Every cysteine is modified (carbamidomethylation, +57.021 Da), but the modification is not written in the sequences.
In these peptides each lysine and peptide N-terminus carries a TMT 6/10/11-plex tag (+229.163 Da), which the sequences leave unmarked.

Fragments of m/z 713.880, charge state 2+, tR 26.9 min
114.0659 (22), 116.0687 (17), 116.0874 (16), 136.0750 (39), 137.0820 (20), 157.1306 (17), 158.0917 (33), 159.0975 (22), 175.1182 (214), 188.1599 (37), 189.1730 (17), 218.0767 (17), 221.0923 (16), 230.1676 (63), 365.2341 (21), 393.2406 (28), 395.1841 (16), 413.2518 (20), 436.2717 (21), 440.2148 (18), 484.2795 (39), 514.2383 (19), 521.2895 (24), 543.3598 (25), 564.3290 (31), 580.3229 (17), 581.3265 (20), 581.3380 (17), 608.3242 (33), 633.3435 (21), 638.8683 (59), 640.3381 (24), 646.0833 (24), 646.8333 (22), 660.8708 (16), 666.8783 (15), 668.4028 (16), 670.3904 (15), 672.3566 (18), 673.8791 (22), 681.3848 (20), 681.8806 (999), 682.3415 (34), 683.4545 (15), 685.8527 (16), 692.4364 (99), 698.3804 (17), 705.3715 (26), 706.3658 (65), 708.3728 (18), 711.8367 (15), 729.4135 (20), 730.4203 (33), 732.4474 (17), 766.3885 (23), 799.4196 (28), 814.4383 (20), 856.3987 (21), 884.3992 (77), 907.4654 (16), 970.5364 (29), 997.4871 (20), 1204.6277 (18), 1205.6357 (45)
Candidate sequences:
1) YQSM(ox)ELALAR: 0.99
PTMs: oxidation on M4 | Elemental formula: C59[13C]4H104N15[15N]O19S | Calculated mass: 1425.7489 Da | Bond coverage: 5 of 9 | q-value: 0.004 | Source protein: Calcium load-activated calcium channel (HaLaN_18136, A0A699ZR93)
Peak assignments:
parent-CH4SO^2 681.8806
y1 175.1182
b5 884.3992
whole tag 230.1676
imm(Y) 136.0750
y1-NH3 158.0917
b3 608.3242
parent-NH3^2 705.3715
y5 543.3598
b2 521.2895
a1 365.2341
a5 856.3987
y4-NH3 413.2518
b6 997.4871
a3 580.3229

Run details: Conditions of this sample: organism: Haematococcus pluvialis; material: extracellular vesicles from culture medium; treatment: high light (350 µmol/m2/s) and sodium acetate (45 mM) stress; extract: exosome protein extraction kit, tryptic peptides; method: TMT labelling, HPLC fractionation, LC-MS/MS. Protease for the digest: trypsin.